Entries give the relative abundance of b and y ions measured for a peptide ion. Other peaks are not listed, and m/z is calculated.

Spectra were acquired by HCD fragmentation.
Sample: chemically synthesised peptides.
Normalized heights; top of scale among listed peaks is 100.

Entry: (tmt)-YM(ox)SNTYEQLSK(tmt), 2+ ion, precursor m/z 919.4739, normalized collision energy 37
	(376.28 75) <y1>
	(393.23 89) <b1>
	(463.31 100) <y2>
	(540.27 12) <b2>
	(576.39 54) <y3>
	(627.30 4) <b3>
	(704.45 53) <y4>
	(741.34 9) <b4>
	(833.49 39) <y5>
	(842.39 10) <b5>
	(996.56 42) <y6>
	(1005.45 8) <b6>
	(1097.60 23) <y7>
	(1134.50 9) <b7>
	(1211.65 25) <y8>
	(1262.56 8) <b8>
	(1298.68 24) <y9>
	(1375.64 3) <b9>
	(1462.67 3) <b10>

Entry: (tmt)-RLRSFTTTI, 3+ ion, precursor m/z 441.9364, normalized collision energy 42
	(132.10 100) <y1>
	(193.64 9) <b1(2+)>
	(233.15 34) <y2>
	(328.23 23) <b3(2+)>
	(371.75 18) <b4(2+)>
	(386.27 13) <b1>
	(445.28 26) <b5(2+)>
	(495.81 27) <b6(2+)>
	(499.36 6) <b2>
	(546.33 12) <b7(2+)>
	(655.46 2) <b3>
	(938.53 2) <y8>

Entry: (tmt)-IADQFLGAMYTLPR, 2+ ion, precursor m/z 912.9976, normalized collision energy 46
	(175.12 50) <y1>
	(272.17 46) <y2>
	(343.25 71) <b1>
	(385.26 10) <y3>
	(414.29 26) <b2>
	(486.30 6) <y4>
	(529.32 100) <b3>
	(649.37 4) <y5>
	(657.38 78) <b4>
	(780.41 4) <y6>
	(804.45 60) <b5>
	(851.44 3) <y7>
	(908.47 7) <y8>
	(917.53 11) <b6>
	(974.55 30) <b7>
	(1021.55 5) <y9>
	(1045.59 18) <b8>
	(1168.62 3) <y10>
	(1176.63 3) <b9>
	(1296.68 9) <y11>
	(1411.70 2) <y12>
	(1482.74 1) <y13>

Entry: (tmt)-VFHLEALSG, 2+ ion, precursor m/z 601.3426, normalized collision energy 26
	(163.07 2) <y2>
	(276.16 1) <y3>
	(363.73 5) <b4(2+)>
	(428.25 27) <b5(2+)>
	(463.77 100) <b6(2+)>
	(520.31 33) <b7(2+)>
	(563.83 19) <b8(2+)>
	(613.37 5) <b3>
	(726.45 3) <b4>
	(855.49 3) <b5>
	(926.53 3) <b6>

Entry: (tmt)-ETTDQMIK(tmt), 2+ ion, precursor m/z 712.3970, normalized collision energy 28
	(359.21 46) <b1>
	(376.28 79) <y1>
	(460.26 12) <b2>
	(489.36 24) <y2>
	(561.31 15) <b3>
	(620.40 13) <y3>
	(676.34 100) <b4>
	(748.46 88) <y4>
	(804.39 18) <b5>
	(863.49 16) <y5>
	(935.43 32) <b6>
	(964.53 11) <y6>
	(1065.58 24) <y7>

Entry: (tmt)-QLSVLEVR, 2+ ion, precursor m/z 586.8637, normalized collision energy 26
	(175.12 23) <y1>
	(274.19 100) <y2>
	(358.23 15) <b1>
	(471.31 6) <b2>
	(516.31 2) <y4>
	(558.34 5) <b3>
	(615.38 2) <y5>
	(657.41 14) <b4>
	(702.41 7) <y6>
	(770.50 14) <b5>
	(815.50 13) <y7>
	(899.54 90) <b6>
	(998.61 14) <b7>

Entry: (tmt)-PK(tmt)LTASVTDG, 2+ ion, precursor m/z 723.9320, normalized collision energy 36
	(191.07 4) <y2>
	(292.11 8) <y3>
	(485.33 30) <b5(2+)>
	(528.84 100) <b6(2+)>
	(578.38 40) <b7(2+)>
	(628.90 26) <b8(2+)>
	(684.48 3) <b2>
	(686.42 49) <b9(2+)>
	(797.56 2) <b3>
	(898.61 3) <b4>
	(969.65 4) <b5>
	(1056.68 7) <b6>
	(1155.75 2) <b7>

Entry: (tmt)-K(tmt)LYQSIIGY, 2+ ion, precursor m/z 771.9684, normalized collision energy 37
	(182.08 4) <y1>
	(239.10 4) <y2>
	(352.19 2) <y3>
	(496.32 46) <b4(2+)>
	(539.84 100) <b5(2+)>
	(587.43 4) <b1>
	(596.38 31) <b6(2+)>
	(652.92 8) <b7(2+)>
	(681.43 5) <b8(2+)>
	(700.51 5) <b2>
	(863.58 7) <b3>
	(991.63 9) <b4>
	(1078.67 15) <b5>
	(1191.75 5) <b6>

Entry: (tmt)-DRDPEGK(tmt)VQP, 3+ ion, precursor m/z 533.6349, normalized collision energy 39
	(116.07 21) <y1>
	(244.13 1) <y2>
	(251.15 12) <b2(2+)>
	(308.67 100) <b3(2+)>
	(345.20 11) <b1>
	(421.71 9) <b5(2+)>
	(450.22 2) <b6(2+)>
	(492.29 1) <y7(2+)>
	(549.80 2) <y8(2+)>
	(616.33 10) <b3>
	(627.85 7) <y9(2+)>
	(628.85 9) <b7(2+)>
	(678.39 6) <b8(2+)>
	(713.38 4) <b4>
	(742.42 4) <b9(2+)>
	(757.48 5) <y5>
	(842.42 2) <b5>
	(886.52 2) <y6>
	(899.44 2) <b6>
	(983.57 8) <y7>

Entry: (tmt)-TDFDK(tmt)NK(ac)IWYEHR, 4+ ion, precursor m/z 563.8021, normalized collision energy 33
	(156.59 2) <y2(2+)>
	(175.12 16) <y1>
	(302.65 5) <y4(2+)>
	(312.18 30) <y2>
	(331.22 2) <b1>
	(395.69 11) <y5(2+)>
	(441.22 21) <y3>
	(446.24 13) <b2>
	(450.59 81) <b7(3+)>
	(452.23 2) <y6(2+)>
	(533.30 22) <b5(2+)>
	(537.28 2) <y7(2+)>
	(550.31 16) <b9(3+)>
	(590.32 50) <b6(2+)>
	(593.31 4) <b3>
	(594.30 1) <y8(2+)>
	(604.28 60) <y4>
	(675.38 100) <b7(2+)>
	(708.34 10) <b4>
	(731.92 39) <b8(2+)>
	(790.36 98) <y5>
	(824.96 4) <b9(2+)>
	(903.45 15) <y6>
	(906.49 1) <b10(2+)>

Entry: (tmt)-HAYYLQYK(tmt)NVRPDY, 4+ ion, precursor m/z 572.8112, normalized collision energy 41
	(182.08 3) <y1>
	(184.12 8) <b1(2+)>
	(219.64 6) <b2(2+)>
	(297.11 2) <y2>
	(301.17 14) <b3(2+)>
	(367.23 62) <b1>
	(382.70 5) <b4(2+)>
	(394.16 11) <y3>
	(438.27 100) <b2>
	(550.26 4) <y4>
	(560.82 22) <y7(2+)>
	(601.33 72) <b3>
	(632.36 2) <b11(3+)>
	(642.35 28) <y8(2+)>
	(706.38 31) <y9(2+)>
	(762.92 20) <y10(2+)>
	(763.43 20) <b8(2+)>
	(764.39 26) <b4>
	(844.45 7) <y11(2+)>
	(877.48 3) <b5>
	(1005.54 1) <b6>

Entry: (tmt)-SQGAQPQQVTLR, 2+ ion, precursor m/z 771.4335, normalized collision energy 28
	(175.12 44) <y1>
	(288.20 5) <y2>
	(317.20 23) <b1>
	(389.25 8) <y3>
	(445.26 17) <b2>
	(488.32 7) <y4>
	(502.28 15) <b3>
	(573.32 33) <b4>
	(616.38 5) <y5>
	(701.38 100) <b5>
	(744.44 3) <y6>
	(841.49 47) <y7>
	(926.49 17) <b7>
	(969.55 9) <y8>
	(1040.58 8) <y9>
	(1054.55 16) <b8>
	(1097.61 25) <y10>
	(1153.62 9) <b9>
	(1225.66 16) <y11>
	(1254.66 6) <b10>

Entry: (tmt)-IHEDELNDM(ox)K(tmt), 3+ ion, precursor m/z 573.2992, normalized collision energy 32
	(240.66 5) <b2(2+)>
	(262.16 2) <y2(2+)>
	(305.18 7) <b3(2+)>
	(319.67 6) <y3(2+)>
	(343.25 6) <b1>
	(362.70 61) <b4(2+)>
	(376.28 25) <y1>
	(376.69 5) <y4(2+)>
	(427.22 100) <b5(2+)>
	(433.24 2) <y5(2+)>
	(480.31 15) <b2>
	(483.76 23) <b6(2+)>
	(523.31 18) <y2>
	(540.78 11) <b7(2+)>
	(598.29 14) <b8(2+)>
	(609.36 8) <b3>
	(638.34 20) <y3>
	(724.38 15) <b4>
	(752.38 23) <y4>
	(853.43 30) <b5>
	(865.47 3) <y5>
	(966.51 10) <b6>
	(1080.55 3) <b7>
	(1195.58 1) <b8>

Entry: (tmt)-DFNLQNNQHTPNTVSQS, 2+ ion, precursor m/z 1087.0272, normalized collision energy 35
	(234.11 7) <y2>
	(321.14 12) <y3>
	(345.20 65) <b1>
	(420.21 2) <y4>
	(492.27 28) <b2>
	(521.26 7) <y5>
	(606.31 81) <b3>
	(670.83 66) <b9(2+)>
	(719.39 65) <b4>
	(721.35 100) <b10(2+)>
	(732.35 53) <y7>
	(769.88 7) <b11(2+)>
	(826.90 18) <b12(2+)>
	(833.40 10) <y8>
	(847.45 75) <b5>
	(877.43 6) <b13(2+)>
	(926.96 9) <b14(2+)>
	(961.49 48) <b6>
	(970.46 15) <y9>
	(1034.51 6) <b16(2+)>
	(1075.54 56) <b7>
	(1203.60 78) <b8>
	(1340.65 33) <b9>
	(1441.70 18) <b10>